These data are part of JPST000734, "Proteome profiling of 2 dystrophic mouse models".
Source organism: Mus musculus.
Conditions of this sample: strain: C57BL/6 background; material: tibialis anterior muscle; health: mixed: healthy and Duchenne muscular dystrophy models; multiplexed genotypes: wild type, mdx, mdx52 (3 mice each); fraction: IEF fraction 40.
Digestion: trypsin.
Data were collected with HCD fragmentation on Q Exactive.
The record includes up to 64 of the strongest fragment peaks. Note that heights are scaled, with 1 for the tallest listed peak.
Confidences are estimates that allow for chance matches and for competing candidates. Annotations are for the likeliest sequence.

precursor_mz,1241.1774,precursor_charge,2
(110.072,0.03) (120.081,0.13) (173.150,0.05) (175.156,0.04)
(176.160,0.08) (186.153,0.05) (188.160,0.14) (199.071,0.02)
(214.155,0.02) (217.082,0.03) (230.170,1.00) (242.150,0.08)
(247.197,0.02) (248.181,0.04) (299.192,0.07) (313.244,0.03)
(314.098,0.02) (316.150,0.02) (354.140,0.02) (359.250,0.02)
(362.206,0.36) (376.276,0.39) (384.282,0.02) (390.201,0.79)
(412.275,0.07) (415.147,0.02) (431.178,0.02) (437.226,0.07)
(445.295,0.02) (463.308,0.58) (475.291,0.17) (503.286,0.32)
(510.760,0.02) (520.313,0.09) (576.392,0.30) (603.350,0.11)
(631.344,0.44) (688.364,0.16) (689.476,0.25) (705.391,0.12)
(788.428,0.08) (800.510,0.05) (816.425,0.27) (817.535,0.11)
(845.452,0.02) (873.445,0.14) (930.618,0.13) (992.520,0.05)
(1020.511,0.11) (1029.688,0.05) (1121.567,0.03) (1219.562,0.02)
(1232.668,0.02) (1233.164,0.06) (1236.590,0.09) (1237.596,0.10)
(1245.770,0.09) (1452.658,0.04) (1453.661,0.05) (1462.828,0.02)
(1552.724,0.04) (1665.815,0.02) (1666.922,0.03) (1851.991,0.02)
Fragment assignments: {"imm. F": 120.08, "int. TD-H2O": 199.07, "int. LQ-CO": 214.16, "int. TD": 217.08, "whole tag": 230.17, "int. LQ": 242.15, "int. SEV": 316.15, "y1-NH3": 359.25, "a1": 362.21, "y1": 376.28, "b1": 390.20, "int. DSEV": 431.18, "y2-H2O": 445.30, "y2": 463.31, "a2": 475.29, "b2": 503.29, "y3": 576.39, "a3": 603.35, "b3": 631.34, "b4": 688.36, "y4": 689.48, "a5": 788.43, "y5-NH3": 800.51, "b5": 816.43, "y5": 817.54, "a6": 845.45, "b6": 873.45, "y6": 930.62, "a7": 992.52, "b7": 1020.51, "y7": 1029.69, "b8": 1121.57, "b9-NH3": 1219.56, "parent-NH3++": 1232.67, "b9": 1236.59, "b9 M+1": 1237.60, "y9": 1245.77, "b11": 1452.66, "b11 M+1": 1453.66}
Putative IDs:
1) [TMT6plex]-C[Carbamidomethyl]LQGQGFTDSEVLQLLSK[TMT6plex] [99%]
Elemental formula: C103[13C]8H183N25[15N]2O34S
Calculated mass: 2480.3351 Da
Precursor error: +2.1 ppm
Share of listed intensity explained: 85%
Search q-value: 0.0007
Protein: Transcription termination factor 2, mitochondrial (Mterf2, Q8BKY8)
Residues: 233-250
Taxon: Mus musculus
Observed mass: 2480.340 Da